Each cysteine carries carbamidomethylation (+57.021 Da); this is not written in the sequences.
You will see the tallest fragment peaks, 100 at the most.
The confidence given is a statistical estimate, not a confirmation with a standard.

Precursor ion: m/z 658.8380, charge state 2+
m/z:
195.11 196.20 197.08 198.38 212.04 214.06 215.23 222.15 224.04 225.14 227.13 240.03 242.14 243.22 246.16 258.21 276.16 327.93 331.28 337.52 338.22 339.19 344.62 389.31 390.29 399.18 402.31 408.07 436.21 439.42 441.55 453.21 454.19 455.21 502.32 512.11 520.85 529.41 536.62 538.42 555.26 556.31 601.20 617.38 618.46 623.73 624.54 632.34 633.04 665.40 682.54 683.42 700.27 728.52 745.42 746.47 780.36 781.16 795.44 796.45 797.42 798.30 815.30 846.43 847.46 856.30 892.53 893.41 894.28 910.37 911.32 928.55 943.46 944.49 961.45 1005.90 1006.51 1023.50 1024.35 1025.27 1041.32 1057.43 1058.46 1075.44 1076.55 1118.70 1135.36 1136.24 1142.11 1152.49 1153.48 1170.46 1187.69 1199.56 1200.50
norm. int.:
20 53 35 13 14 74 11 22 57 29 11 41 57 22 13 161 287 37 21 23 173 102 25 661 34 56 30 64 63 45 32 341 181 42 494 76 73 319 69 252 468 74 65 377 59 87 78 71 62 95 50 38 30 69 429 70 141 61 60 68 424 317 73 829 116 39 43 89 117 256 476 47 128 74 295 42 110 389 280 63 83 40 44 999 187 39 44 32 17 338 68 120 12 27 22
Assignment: QINDTQDIIEK
Estimated confidence: very high, 99%
Lower-ranked matches: none
Mods: none
Elemental formula: C55H93N15O22
Calculated mass: 1315.6620 Da
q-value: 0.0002
Protein: Peptidoglycan-N-acetylmuramic acid deacetylase PdaC (pdaC, O34798)
Location: 354-364
Organism: Bacillus subtilis
Peak identities: 214.06 -> a_2 | 224.04 -> b_2-18 | 242.14 -> b_2 | 258.21 -> y_2-18 | 276.16 -> y_2 | 338.22 -> b_3-18 | 389.31 -> y_3 | 390.29 -> y_3 13C | 453.21 -> b_4-18 | 502.32 -> y_4 | 538.42 -> y_9^2 | 555.26 -> b_5-17 | 556.31 -> b_5-17 13C | 617.38 -> y_5 | 618.46 -> y_5 13C | 700.27 -> b_6 | 745.42 -> y_6 | 746.47 -> y_6 13C | 797.42 -> b_7-18 | 815.30 -> b_7 | 846.43 -> y_7 | 847.46 -> y_7 13C | 910.37 -> b_8-18 | 928.55 -> b_8 | 943.46 -> y_8-18 | 961.45 -> y_8 | 1023.50 -> b_9-18 | 1024.35 -> b_9-18 13C | 1057.43 -> y_9-18 | 1058.46 -> y_9-17 | 1075.44 -> y_9 | 1076.55 -> y_9 13C | 1152.49 -> b_10-18 | 1170.46 -> b_10

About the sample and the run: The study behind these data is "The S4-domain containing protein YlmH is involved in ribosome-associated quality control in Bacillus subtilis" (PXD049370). Organism: Bacillus subtilis subsp. subtilis str. 168. Experimental condition: strain: 168; material: cells; medium: LB; extract: anti-FLAG affinity pull-down, in-gel tryptic digest. The protease here was trypsin. The instrument used was Q Exactive Plus. Fragments were measured at unit resolution, so match them within 0.5 m/z.